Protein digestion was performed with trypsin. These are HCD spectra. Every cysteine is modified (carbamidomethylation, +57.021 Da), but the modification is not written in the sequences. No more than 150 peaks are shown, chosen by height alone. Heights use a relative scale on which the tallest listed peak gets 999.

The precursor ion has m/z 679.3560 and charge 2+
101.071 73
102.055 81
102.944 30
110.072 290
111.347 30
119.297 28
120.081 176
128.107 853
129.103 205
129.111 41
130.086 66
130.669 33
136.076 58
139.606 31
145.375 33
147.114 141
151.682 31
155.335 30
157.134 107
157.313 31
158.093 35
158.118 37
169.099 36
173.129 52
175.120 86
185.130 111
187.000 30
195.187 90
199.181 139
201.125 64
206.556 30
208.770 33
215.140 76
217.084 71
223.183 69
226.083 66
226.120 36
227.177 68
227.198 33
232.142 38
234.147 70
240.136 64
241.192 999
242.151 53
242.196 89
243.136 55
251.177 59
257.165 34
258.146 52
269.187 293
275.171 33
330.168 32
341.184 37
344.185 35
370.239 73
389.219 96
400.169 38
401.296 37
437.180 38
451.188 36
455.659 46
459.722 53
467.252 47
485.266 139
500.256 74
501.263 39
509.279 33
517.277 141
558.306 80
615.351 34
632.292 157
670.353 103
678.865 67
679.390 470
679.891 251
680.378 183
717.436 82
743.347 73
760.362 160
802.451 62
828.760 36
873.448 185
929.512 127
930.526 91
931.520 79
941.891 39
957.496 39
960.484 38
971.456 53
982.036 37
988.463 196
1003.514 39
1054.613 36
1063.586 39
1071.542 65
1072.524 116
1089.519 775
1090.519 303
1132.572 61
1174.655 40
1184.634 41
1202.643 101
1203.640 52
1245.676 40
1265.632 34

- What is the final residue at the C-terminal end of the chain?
  K, that is, lysine.

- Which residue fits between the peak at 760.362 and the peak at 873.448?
  Difference 113.086, in line with leucine or isoleucine (L/I) (residue mass 113.084).

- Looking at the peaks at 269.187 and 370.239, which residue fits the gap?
  The gap equals 101.052 and corresponds to threonine (T), which has a residue mass of 101.048.

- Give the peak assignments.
  y1+: 147.114
y2+: 275.171
y3+: 389.219
y4+: 517.277
y5+: 632.292
y6+: 760.362
y7+: 873.448
y8+: 988.463
y9+: 1089.519
b2+: 269.187
b3+: 370.239
b4+: 485.266
y1-H2O+: 129.103
y1-NH3+: 130.086
y2-NH3+: 258.146
y4-NH3+: 500.256
y6-NH3+: 743.347
y8-NH3+: 971.456
b2-H2O+: 251.177
b4-H2O+: 467.252
a1+: 128.107
a2+: 241.192
p-H2O++: 670.353
int. IT: 215.140
int. TD: 217.084
int. LQ: 242.151
int. ITD: 330.168
immonium Q: 101.071
a1+ isotope: 129.111
a2+ isotope: 242.196
y4-NH3+ isotope: 501.263
y9+ isotope: 1090.519

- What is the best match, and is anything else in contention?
  1. [Acetyl]-LITDLQDQNQK (very high, 99%)